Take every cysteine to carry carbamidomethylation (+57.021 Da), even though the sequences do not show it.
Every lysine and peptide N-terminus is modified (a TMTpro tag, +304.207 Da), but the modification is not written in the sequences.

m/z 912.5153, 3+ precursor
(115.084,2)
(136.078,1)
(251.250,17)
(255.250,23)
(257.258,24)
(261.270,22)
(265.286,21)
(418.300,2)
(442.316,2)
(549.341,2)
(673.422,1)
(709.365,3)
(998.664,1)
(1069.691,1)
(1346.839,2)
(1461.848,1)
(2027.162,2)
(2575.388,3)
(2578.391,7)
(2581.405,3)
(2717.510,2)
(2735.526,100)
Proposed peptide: LMCPQEIVDYIADKK (confidence 90%)
Mods: only the fixed ones; Chemical formula: C104[13C]21H206N22[15N]6O34S2; Precursor mass error: +0.8 ppm; Matched intensity: 47%; Backbone bonds with an ion: 6 of 14; Source protein: Acyl carrier protein (Ndufab1, G3IIU8); Precursor neutral mass: 2734.524 Da; Order taken from the database: P4-D9, Y10-I11, A12-D13
Annotation: y2(2+) 442.316; y4 1069.691; y6(2+) 673.422; y12 2027.162; b1 418.300; b2 549.341; b3 709.365; prec 2735.526; immonium Y 136.078

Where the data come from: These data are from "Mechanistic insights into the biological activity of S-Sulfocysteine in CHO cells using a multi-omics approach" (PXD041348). Species of origin: Cricetulus griseus. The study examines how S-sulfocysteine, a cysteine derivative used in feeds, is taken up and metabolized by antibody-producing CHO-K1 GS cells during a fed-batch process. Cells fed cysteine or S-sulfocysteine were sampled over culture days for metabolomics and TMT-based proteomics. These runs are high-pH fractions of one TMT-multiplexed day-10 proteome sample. Conditions of this sample: run type: fraction series; strain: CHO-K1 GS; material: cells; extract: tryptic peptides, high pH reversed-phase fraction; fraction: fraction 4. Digestion was done with trypsin. Acquired on timsTOF Pro.